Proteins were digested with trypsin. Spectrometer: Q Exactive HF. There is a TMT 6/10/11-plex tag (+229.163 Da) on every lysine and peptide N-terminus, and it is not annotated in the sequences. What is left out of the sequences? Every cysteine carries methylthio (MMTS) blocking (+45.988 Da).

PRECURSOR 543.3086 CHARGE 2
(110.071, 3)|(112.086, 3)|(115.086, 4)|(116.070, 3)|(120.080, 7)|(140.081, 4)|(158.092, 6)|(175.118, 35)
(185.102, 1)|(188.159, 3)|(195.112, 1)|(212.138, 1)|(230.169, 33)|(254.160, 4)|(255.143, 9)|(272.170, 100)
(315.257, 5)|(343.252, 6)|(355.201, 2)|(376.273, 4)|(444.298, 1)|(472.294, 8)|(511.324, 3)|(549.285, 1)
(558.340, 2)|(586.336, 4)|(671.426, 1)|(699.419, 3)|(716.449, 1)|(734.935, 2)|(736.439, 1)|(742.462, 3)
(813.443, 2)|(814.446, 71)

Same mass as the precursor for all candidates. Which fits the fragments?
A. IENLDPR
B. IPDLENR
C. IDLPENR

A: IENLDPR.

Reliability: confident, 99%
Interpreted peaks: R-NH3 immonium (112.086) | y1-NH3 (158.092) | y1 (175.118) | intact tag (230.169) | y2-H2O (254.160) | y2-NH3 (255.143) | y2 (272.170) | a1 (315.257) | b1 (343.252) | a2 (444.298) | b2 (472.294) | a3 (558.340) | b3 (586.336) | a4 (671.426) | b4 (699.419) | b5 (814.446)